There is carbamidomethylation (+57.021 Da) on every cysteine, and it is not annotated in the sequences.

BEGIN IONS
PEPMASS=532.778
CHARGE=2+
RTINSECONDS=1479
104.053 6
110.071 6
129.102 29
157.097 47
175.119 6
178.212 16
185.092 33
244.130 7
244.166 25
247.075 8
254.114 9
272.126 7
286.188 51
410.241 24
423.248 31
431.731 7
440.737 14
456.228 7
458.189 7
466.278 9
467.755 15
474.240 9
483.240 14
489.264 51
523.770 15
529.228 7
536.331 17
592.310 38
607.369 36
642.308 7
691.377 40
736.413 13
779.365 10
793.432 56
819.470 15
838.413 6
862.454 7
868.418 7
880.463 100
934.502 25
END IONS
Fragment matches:
m/z 286.19: y2 +PR[+14.0157]
m/z 423.25: y3 +H
m/z 536.33: y4 +L
m/z 607.37: y5 +A
m/z 736.41: y6 +E
m/z 793.43: y7 +G
m/z 880.46: y8 +S
m/z 440.74: y8^2
m/z 489.26: y9^2 +P
m/z 185.09: b2 +SP
m/z 272.13: b3 +S
m/z 458.19: b5 +GE
m/z 529.23: b6 +A
m/z 642.31: b7 +L
m/z 779.37: b8 +H
m/z 862.45: y8-18
m/z 431.73: y8-18^2
m/z 254.11: b3-18
m/z 157.10: a2
m/z 244.13: a3
m/z 523.77: precursor-18^2
m/z 110.07: immonium H
Peptide call: SPSGEALHPR[+14.0157] (0.65); else none of these (0.35)
Observed mass: 1063.541 Da

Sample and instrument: Taxon: Macaca mulatta. Conditions of this sample: material: depleted plasma; health: cortical injury of primary motor cortex; time: 14 days after injury (before second infusion). Proteolytic enzyme: trypsin. Recorded with HCD fragmentation (instrument: Orbitrap Fusion Lumos).